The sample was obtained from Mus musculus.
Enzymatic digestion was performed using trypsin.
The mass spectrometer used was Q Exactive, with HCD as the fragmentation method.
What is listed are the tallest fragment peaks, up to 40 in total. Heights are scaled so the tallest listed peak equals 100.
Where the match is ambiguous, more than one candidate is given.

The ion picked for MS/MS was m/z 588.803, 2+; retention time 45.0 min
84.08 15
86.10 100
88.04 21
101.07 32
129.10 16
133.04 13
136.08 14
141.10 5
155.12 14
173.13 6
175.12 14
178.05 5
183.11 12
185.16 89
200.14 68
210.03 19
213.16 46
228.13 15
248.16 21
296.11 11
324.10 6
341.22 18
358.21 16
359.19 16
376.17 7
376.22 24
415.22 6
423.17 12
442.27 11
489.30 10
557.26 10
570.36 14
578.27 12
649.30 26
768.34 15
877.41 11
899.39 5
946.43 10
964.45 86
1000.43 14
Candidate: LVSDIANAW[Dioxidation]R (good, 90%)
Modifications: dioxidation on W9
Explained intensity: 49%
Bonds covered: 6 of 9
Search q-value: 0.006
Source protein: Alpha-actinin-3 (Actn3, O88990)
Position in protein: 373-382
Neutral mass: 1175.591 Da
Order taken from the database: L1-V2, N7-W9
What each peak is:
y1 +R	175.12
y4 +NAW[Dioxidation]	578.27
y5 +A	649.30
y7 +DI	877.41
y8 +S	964.45
b2 +LV	213.16
b4 +SD	415.22
y8-18	946.43
a2	185.16
immonium L/I	86.10
immonium D	88.04